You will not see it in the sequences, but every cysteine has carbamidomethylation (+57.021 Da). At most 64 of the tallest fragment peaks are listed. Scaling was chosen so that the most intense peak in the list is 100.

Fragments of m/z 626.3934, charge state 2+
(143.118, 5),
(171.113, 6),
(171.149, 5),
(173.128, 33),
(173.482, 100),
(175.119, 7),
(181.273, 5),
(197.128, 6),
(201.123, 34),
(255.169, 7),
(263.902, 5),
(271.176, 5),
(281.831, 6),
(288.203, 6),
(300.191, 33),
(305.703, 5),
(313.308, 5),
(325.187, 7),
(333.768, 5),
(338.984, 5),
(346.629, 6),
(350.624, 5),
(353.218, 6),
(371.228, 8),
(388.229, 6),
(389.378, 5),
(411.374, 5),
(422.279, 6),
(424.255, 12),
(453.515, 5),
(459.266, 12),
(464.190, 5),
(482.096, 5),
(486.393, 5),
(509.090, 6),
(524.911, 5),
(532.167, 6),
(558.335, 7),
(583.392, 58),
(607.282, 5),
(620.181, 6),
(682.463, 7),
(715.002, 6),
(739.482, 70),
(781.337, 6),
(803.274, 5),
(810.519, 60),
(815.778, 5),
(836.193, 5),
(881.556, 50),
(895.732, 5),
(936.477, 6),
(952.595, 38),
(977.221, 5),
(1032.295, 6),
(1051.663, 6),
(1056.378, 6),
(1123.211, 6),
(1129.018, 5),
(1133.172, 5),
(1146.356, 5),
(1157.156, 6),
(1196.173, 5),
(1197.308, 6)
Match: SLVAAAGVPVVIR
ID confidence: 0.99
Theoretical neutral mass: 1250.7711 Da; Precursor error: +1.0 ppm; Bond coverage: 9 of 12; Neutral mass: 1250.772 Da; Peptide ends: one end was not made by the enzyme
Interpreted peaks:
175.119  y1
288.203  y2
583.392  y5
682.463  y6
739.482  y7
810.519  y8
881.556  y9
952.595  y10
1051.663  y11
201.123  b2
300.191  b3
371.228  b4
271.176  y2-NH3
353.218  b4-H2O
424.255  b5-H2O
173.128  a2
143.118  internal VA-CO
171.113  internal VA
197.128  internal VP
325.187  internal AGVP

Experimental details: The biological source of the sample is Chlamydomonas reinhardtii. Experimental condition: material: soluble secretome of mating gametes; extract: SDS-PAGE gel slice, tryptic digest. The proteins underwent trypsin digestion. Instrument: Orbitrap Fusion, HCD.